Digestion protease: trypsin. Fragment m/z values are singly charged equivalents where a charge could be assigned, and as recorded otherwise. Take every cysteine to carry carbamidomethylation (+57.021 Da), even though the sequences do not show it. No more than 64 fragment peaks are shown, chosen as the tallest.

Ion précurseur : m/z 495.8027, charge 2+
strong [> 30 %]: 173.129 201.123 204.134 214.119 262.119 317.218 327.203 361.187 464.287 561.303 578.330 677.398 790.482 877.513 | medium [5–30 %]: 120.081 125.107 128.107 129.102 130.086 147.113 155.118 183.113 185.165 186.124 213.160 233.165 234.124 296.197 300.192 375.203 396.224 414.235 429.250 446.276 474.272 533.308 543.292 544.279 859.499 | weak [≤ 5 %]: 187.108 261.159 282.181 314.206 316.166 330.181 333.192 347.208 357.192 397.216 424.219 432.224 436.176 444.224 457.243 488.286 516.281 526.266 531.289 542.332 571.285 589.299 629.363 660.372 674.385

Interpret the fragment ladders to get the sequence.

Converting the precursor at m/z 495.8027 (2+) to neutral mass gives 989.591 Da.

We read the y series from the C-terminus, starting from water plus a proton (19.018):
y1 147.113: +128.095 = K
y2 204.134: +57.021 = G
y3 317.218: +113.084 = L/I
y4 464.287: +147.069 = F
y5 578.330: +114.043 = N
y6 677.398: +99.068 = V
y7 790.482: +113.084 = L/I
y8 877.513: +87.031 = S
Subtracting the last y ion from MH+: 113.09 = L/I

b ions read from the N-terminal end; the starting point is a proton (1.007):
b2 201.123: +200.116 = a gap consistent with L/I + S, or T + V
b3 314.206: +113.083 = L/I
b ion 674.385: +360.179 = an unread stretch
Last b -> MH+ - H2O (whole peptide): 298.20 = an unread stretch

Spectrum assigned to LSIVNFIGK (calc. 989.591 Da). The mass differences alone cannot distinguish L from I.

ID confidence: 99%
Peak annotations: 120.081 Imm-F, 129.102 y1-H2O, 130.086 y1-NH3, 147.113 y1, 173.129 a2, 183.113 b2-H2O, 185.165 int(IV-CO), 186.124 y2-H2O, 187.108 y2-NH3, 201.123 b2, 204.134 y2, 213.160 int(IV), 214.119 int(VN), 233.165 int(FI-CO), 234.124 int(NF-CO), 261.159 int(FI), 262.119 int(NF), 296.197 b3-H2O, 300.192 y3-NH3, 314.206 b3, 317.218 y3, 327.203 int(IVN), 361.187 int(VNF), 375.203 int(NFI), 414.235 int(SIVN), 432.224 int(NFIG), 446.276 y4-H2O, 464.287 y4, 474.272 int(IVNF), 561.303 y5-NH3, 578.330 y5, 660.372 y6-NH3, 674.385 b6, 677.398 y6, 790.482 y7, 859.499 y8-H2O, 877.513 y8